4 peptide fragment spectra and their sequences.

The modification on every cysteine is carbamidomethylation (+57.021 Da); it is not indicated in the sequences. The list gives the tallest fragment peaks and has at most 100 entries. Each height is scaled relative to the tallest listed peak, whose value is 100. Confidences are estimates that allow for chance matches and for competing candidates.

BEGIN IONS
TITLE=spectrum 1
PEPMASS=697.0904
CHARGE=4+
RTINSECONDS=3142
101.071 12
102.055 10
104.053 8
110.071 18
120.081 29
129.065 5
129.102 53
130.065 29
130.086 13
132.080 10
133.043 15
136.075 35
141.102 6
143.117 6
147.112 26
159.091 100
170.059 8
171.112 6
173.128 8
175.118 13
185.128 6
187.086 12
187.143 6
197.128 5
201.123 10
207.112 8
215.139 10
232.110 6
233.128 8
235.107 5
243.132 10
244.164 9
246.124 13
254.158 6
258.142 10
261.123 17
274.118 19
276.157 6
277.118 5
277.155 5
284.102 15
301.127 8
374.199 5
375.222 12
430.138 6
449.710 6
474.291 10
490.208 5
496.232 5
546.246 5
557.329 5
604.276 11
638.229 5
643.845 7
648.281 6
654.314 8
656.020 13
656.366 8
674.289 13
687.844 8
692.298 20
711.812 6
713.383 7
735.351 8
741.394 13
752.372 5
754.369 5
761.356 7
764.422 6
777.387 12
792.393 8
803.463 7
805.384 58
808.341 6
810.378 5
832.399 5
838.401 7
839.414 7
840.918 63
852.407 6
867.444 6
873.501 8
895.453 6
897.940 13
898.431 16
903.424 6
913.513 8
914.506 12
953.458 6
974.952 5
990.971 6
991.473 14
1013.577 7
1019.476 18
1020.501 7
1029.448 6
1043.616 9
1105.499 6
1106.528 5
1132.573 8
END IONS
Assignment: M(ox)RGETTLWNPGCDHAGIATQVVVEK - 0.99
PTMs: oxidation on M1
Species: Homo sapiens
Residues whose order the peaks leave open: M1-E4, G11-A15, G16-I17, A18-V21
Ion assignments: 159.091 is Imm-W, 840.918 is y16²⁺, 805.384 is b7, 129.102 is y1-H2O, 147.112 is y1, 692.298 is b6, 110.071 is Imm-H, 133.043 is Imm-C(cam), 991.473 is b8, 130.086 is y1-NH3, 897.940 is y17²⁺, 674.289 is b6-H2O, 101.071 is Imm-Q, 375.222 is y3, 777.387 is a7, 474.291 is y4, 102.055 is Imm-E, 258.142 is y2-H2O, 1043.616 is y10, 873.501 is y8, 104.053 is Imm-M, 792.393 is y15²⁺, 990.971 is y18²⁺, 430.138 is int PGCD, 276.157 is y2, 1105.499 is b9, 832.399 is y16-NH3²⁺, 638.229 is int PGCDHA, 496.232 is b8²⁺, 490.208 is b4

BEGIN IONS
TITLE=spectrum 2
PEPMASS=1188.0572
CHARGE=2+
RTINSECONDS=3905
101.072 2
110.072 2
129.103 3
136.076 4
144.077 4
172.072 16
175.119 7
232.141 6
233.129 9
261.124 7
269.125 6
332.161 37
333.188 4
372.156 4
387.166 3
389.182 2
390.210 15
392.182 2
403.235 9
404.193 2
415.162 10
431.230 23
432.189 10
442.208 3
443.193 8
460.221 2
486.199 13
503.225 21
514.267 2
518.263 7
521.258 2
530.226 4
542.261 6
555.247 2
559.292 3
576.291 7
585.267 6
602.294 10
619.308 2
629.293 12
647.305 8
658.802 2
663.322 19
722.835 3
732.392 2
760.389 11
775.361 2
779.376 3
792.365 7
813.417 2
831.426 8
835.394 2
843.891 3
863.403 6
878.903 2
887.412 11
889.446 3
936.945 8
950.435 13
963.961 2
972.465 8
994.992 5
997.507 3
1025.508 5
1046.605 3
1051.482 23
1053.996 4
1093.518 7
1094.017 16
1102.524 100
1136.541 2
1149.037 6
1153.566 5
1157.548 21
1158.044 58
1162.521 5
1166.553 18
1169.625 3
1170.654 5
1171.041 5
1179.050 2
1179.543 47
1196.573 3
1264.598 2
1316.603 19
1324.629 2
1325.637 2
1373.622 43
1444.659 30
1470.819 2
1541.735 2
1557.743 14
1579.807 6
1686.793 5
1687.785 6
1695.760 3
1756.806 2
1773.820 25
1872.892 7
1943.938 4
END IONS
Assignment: (carb)-QPYAVSELAGHQTSAESWGTGR - 0.99
PTMs: carbamylation on the N-terminus
Species: Homo sapiens
Residues whose order the peaks leave open: none
Ion assignments: 1102.524 is y21²⁺, 1179.543 is y11, 1373.622 is y13, 332.161 is int PYA, 1444.659 is y14, 1773.820 is y17, 1051.482 is y10, 431.230 is int PYAV, 503.225 is b4, 1316.603 is y12, 663.322 is y6, 172.072 is b1, 1094.017 is y21-NH3²⁺, 390.210 is y4, 1557.743 is y15, 486.199 is b4-NH3, 950.435 is y9, 887.412 is y17²⁺, 602.294 is b5, 432.189 is b3, 415.162 is b3-NH3, 233.129 is int PY-CO, 972.465 is y19²⁺, 936.945 is y18²⁺, 647.305 is int PYAVSE, 261.124 is int PY, 1872.892 is y18, 576.291 is y5, 792.365 is y7, 1093.518 is y21-H2O²⁺, 518.263 is int PYAVS, 175.119 is y1, 1687.785 is y16 13C, 863.403 is y8, 232.141 is y2, 269.125 is b2, 585.267 is b5-NH3, 1686.793 is y16, 1162.521 is y11-NH3, 1943.938 is y19, 333.188 is y3, 1053.996 is y20²⁺, 136.076 is Imm-Y, 144.077 is a1, 779.376 is y15²⁺, 843.891 is y16²⁺, 1695.760 is b16-NH3, 1196.573 is b11, 722.835 is y14²⁺, 658.802 is y12²⁺, 1179.050 is prec-H2O²⁺, 110.072 is Imm-H, 1756.806 is y17-NH3, 101.072 is Imm-Q, 404.193 is a3, 878.903 is y17-NH3²⁺, 1325.637 is b12 13C, 1324.629 is b12, 963.961 is y19-NH3²⁺

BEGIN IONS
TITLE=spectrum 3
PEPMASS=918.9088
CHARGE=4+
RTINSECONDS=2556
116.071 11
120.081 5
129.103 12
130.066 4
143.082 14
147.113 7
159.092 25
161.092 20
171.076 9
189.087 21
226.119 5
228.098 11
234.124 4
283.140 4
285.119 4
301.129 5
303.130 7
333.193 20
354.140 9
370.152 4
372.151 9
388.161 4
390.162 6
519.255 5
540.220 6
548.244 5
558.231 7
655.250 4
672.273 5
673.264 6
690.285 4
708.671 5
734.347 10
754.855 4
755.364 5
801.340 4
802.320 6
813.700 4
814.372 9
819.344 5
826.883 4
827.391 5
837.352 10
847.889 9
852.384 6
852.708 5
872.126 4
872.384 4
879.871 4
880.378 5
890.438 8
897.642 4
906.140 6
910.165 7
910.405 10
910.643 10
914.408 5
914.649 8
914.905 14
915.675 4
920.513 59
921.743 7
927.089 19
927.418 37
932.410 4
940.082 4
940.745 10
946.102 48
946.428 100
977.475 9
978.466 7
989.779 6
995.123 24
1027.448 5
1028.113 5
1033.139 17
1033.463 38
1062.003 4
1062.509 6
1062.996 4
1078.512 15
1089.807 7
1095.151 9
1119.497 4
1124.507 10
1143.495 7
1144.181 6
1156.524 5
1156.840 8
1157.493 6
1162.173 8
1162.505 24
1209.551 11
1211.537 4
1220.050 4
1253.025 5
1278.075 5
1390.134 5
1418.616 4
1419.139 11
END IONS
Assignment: STGGSWNFGPQDSNDNKWGEGNKMTSGVSQGEWK - 0.99
PTMs: none
Species: Homo sapiens
Residues whose order the peaks leave open: S1-T2, P10-Q11, S13-D15, N16-W18, G19-E20, G21-K23, G27-V28, S29-Q30, G31-E32
Ion assignments: 946.102 is y26³⁺, 927.418 is y25³⁺ 13C, 159.092 is Imm-W, 995.123 is y27³⁺, 1162.505 is y32³⁺ 13C, 189.087 is b2, 333.193 is y2, 161.092 is a2, 927.089 is y25³⁺, 1033.139 is y28³⁺, 1078.512 is y10, 914.905 is prec-NH3⁴⁺ 13C, 129.103 is y1-H2O, 228.098 is b3-H2O, 1209.551 is y11, 734.347 is y6, 837.352 is b8, 847.889 is y16²⁺, 171.076 is b2-H2O, 977.475 is y9, 1095.151 is y29³⁺, 372.151 is b5-H2O, 1162.173 is y32³⁺, 890.438 is y8, 914.649 is prec-NH3⁴⁺, 303.130 is b4, 558.231 is b6-H2O, 147.113 is y1, 1062.509 is y19²⁺ 13C, 673.264 is b7-NH3, 390.162 is b5, 1390.134 is y25²⁺, 819.344 is b8-H2O, 672.273 is b7-H2O, 301.129 is int WN, 914.408 is prec-H2O⁴⁺, 519.255 is y4, 120.081 is Imm-F, 226.119 is int PQ, 388.161 is int SWN, 1220.050 is y22²⁺, 754.855 is y14²⁺, 285.119 is b4-H2O, 813.700 is y22³⁺, 1119.497 is b11, 1418.616 is y26²⁺, 283.140 is int GPQ, 690.285 is b7, 370.152 is int SWN-H2O, 1211.537 is y22-NH3²⁺, 932.410 is y17-NH3²⁺, 1062.003 is y19²⁺

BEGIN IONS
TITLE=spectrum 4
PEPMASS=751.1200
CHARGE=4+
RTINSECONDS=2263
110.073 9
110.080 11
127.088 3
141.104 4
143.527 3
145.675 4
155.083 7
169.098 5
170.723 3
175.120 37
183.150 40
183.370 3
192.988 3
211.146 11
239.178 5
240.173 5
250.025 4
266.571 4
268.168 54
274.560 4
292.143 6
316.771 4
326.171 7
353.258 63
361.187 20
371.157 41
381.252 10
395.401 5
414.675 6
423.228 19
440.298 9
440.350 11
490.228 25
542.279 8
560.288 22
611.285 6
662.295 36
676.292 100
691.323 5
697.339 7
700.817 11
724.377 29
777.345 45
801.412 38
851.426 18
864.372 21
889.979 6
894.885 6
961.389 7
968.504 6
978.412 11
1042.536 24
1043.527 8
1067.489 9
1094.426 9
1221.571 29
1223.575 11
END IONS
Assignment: LGPLPASDPGHPPPGGPGPPLDNSTGEEADR - 0.90
PTMs: none
Species: Homo sapiens
Residues whose order the peaks leave open: L1-P3, P5-H11, P12-G16, P17-G18, P19-D22, G26-E27, A29-D30
Ion assignments: 676.292 is y6, 353.258 is a4, 268.168 is b3, 777.345 is y7, 371.157 is int PASD, 183.150 is int PL-CO, 801.412 is b18²⁺, 175.120 is y1, 724.377 is b16²⁺, 490.228 is y4, 1042.536 is b11, 864.372 is y8, 361.187 is y3, 423.228 is int PPLD, 211.146 is int PL, 978.412 is y9, 700.817 is y13²⁺, 381.252 is b4, 110.073 is Imm-H, 961.389 is y9-NH3, 155.083 is int GP, 326.171 is int PLD, 292.143 is int PGH, 240.173 is a3, 169.098 is int PA, 141.104 is int PA-CO, 127.088 is int GP-CO

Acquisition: Taxonomy: Homo sapiens. Proteolysis: trypsin. Note that fragmentation was by HCD.